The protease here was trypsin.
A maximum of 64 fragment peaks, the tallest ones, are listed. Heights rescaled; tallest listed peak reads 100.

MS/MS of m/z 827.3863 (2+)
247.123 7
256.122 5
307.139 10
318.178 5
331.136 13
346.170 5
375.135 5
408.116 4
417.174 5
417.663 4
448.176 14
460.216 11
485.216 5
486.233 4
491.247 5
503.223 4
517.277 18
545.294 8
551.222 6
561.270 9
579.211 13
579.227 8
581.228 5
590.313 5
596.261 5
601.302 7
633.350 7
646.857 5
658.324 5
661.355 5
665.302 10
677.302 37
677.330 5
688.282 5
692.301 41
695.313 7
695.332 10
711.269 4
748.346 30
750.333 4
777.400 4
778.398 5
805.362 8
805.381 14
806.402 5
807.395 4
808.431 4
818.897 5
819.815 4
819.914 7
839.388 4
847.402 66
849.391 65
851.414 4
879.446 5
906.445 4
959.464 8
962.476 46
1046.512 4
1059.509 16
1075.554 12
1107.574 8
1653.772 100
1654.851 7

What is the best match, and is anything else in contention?
GFGADMLITAC(+57.02)PLC(+57.02)K, 99%

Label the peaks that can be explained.
307.139 -> y2; 517.277 -> y4; 677.302 -> y5; 748.346 -> y6; 849.391 -> y7; 962.476 -> y8; 1075.554 -> y9; 448.176 -> b5; 579.227 -> b6; 692.301 -> b7; 805.381 -> b8; 906.445 -> b9; 959.464 -> b10-H2O; 551.222 -> a6; 1653.772 -> prec

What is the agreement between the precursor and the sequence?
The error is -8.7 ppm relative to the theoretical m/z of 827.3935.

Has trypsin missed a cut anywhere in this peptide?
None were missed.

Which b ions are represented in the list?
b5, b6, b7, b8 and b9.

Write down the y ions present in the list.
y2, y4, y5, y6, y7, y8 and y9.